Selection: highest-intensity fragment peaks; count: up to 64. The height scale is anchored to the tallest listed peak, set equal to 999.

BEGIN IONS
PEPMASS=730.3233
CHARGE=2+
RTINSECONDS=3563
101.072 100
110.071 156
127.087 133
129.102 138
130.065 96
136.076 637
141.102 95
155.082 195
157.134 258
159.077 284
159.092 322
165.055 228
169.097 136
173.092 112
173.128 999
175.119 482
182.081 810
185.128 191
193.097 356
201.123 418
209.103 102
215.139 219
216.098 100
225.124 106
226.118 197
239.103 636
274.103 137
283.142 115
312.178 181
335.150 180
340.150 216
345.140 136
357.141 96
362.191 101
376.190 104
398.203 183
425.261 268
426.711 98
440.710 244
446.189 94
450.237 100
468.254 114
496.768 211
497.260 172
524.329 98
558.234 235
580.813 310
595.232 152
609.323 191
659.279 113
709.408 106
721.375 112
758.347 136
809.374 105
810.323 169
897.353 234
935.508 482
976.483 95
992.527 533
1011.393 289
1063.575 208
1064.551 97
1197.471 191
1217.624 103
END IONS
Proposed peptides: {"TVSGAC[+57.0215]TVASDATGY": 0.80}
Annotation:
| m/z | ion |
|---|---|
| 182.081 | y1 |
| 239.103 | y2 |
| 340.150 | y3 |
| 201.123 | b2 |
| 595.232 | y6-H2O |
| 398.203 | b5-H2O |
| 558.234 | b6-H2O |
| 659.279 | b7-H2O |
| 758.347 | b8-H2O |
| 173.128 | a2 |
| 216.098 | internal-SGA |
| 274.103 | internal-ASD |
| 345.140 | internal-ASDA |
| 136.076 | immonium Y |

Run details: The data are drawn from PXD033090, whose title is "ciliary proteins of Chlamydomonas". The material is from Chlamydomonas reinhardtii. The study asks how different transition zone proteins control the protein composition of cilia in Chlamydomonas reinhardtii. Cilia were isolated from wild type and three transition zone mutants (tctn1, cep290, nphp4) and profiled by label-free proteomics. Experimental condition: strain: 21gr (CC-1690, mt+); genotype: wild type; material: cilia. Digestion: trypsin. The mass spectrometer used was Q Exactive HF, with HCD as the fragmentation method.